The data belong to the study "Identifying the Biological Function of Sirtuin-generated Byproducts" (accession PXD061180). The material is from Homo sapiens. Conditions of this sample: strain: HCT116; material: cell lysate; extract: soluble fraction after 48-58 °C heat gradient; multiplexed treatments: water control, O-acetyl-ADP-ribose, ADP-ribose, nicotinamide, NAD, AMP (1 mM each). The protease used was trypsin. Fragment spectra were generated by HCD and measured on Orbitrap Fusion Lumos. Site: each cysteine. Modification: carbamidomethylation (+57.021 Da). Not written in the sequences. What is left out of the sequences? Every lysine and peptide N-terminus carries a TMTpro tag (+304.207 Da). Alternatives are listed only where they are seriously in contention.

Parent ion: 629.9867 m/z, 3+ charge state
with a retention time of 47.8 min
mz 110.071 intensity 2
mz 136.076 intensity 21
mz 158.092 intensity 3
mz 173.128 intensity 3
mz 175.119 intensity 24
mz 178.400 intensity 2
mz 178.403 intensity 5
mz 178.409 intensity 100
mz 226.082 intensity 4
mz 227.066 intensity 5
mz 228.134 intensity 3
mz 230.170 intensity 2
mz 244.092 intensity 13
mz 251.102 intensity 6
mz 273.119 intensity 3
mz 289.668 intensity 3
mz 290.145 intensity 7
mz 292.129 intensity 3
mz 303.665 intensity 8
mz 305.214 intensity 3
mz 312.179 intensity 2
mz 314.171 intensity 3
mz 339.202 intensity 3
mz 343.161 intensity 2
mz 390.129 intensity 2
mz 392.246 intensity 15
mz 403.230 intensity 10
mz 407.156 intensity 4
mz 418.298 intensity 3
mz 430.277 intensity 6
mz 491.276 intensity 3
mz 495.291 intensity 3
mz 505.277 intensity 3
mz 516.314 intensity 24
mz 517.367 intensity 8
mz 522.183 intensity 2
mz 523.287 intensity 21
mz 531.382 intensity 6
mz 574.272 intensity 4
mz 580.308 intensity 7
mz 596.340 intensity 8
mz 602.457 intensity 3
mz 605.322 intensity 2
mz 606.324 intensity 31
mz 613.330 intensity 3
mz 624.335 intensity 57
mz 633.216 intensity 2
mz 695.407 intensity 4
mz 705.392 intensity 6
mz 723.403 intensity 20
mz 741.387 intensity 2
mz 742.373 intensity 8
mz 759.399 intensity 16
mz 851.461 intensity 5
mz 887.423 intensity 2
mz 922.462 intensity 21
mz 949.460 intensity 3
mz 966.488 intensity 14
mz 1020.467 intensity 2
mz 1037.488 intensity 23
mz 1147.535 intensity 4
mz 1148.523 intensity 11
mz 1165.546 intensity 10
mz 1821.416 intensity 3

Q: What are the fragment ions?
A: 175.119 (y1 +R) | 290.145 (y2 +D) | 403.230 (y3 +I) | 516.314 (y4 +L) | 759.399 (y6 +QD) | 922.462 (y7 +Y) | 1037.488 (y8 +D) | 1165.546 (y9 +Q) | 392.246 (b1 +S) | 523.287 (b2 +M) | 624.335 (b3 +T) | 723.403 (b4 +V) | 851.461 (b5 +Q) | 966.488 (b6 +D) | 158.092 (y1-NH3) | 273.119 (y2-NH3) | 613.330 (y5-H2O) | 741.387 (y6-H2O) | 742.373 (y6-NH3) | 1020.467 (y8-NH3) | 1147.535 (y9-H2O) | 1148.523 (y9-NH3) | 574.272 (y9-H2O++) | 505.277 (b2-H2O) | 606.324 (b3-H2O) | 705.392 (b4-H2O) | 949.460 (b6-NH3) | 495.291 (a2) | 596.340 (a3) | 695.407 (a4) | 228.134 (int VQ) | 244.092 (int QD) | 292.129 (int YQ) | 343.161 (int VQD) | 407.156 (int QDY) | 522.183 (int DYQD) | 136.076 (immonium Y) | 305.214 (whole tag)

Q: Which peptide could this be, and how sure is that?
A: SMTVQDYQDLIDR, confident, 99%

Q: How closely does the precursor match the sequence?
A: The theoretical m/z is 629.9862, which gives an error of +0.7 ppm.

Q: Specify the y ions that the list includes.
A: y1, y2, y3, y4, y6, y7, y8 and y9.

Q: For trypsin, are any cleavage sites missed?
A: Zero missed sites.

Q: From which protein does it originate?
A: Arginyl-tRNA--protein transferase 1 (ATE1, O95260), residues 41 to 53.